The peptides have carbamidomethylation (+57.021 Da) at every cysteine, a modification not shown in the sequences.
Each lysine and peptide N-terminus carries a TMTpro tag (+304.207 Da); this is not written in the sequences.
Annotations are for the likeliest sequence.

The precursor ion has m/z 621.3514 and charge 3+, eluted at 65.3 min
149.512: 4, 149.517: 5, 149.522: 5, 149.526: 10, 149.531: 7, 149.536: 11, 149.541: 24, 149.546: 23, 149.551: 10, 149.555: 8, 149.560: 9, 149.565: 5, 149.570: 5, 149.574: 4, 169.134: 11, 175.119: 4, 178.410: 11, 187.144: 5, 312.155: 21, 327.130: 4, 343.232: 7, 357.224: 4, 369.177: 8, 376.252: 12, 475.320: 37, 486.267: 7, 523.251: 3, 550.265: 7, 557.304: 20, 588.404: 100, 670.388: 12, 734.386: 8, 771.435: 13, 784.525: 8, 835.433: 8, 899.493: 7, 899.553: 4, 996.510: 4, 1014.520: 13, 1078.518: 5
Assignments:
175.119: y1 +R
550.265: y4 +EVM[Oxidation]
734.386: y6 +LA
835.433: y7 +T
1078.518: y10 +DGA
376.252: b1 +A
475.320: b2 +V
588.404: b3 +L
784.525: b5 +PV
899.553: b6 +D
357.224: y3-CH4SO
486.267: y4-CH4SO
557.304: y5-CH4SO
670.388: y6-CH4SO
771.435: y7-CH4SO
899.493: y9-CH4SO
1014.520: y10-CH4SO
312.155: int(PVD)
369.177: int(PVDG)
Proposed sequence: AVLPVDGATLAEVM[Oxidation]R - very strong, 99%
Monoisotopic mass: 1861.0304 Da
Precursor error: +1.1 ppm
From protein: Clustered mitochondria protein homolog (CLUH, O75153)
Location: 766-780
Precursor neutral mass: 1861.032 Da

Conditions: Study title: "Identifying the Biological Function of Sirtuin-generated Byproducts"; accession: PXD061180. In terms of species, the sample is from Homo sapiens. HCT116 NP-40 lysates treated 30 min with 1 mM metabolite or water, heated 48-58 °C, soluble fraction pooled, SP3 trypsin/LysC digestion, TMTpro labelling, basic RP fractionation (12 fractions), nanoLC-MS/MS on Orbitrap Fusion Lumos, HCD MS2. Cleaved with trypsin. Spectra were acquired by HCD fragmentation; the instrument was Orbitrap Fusion Lumos.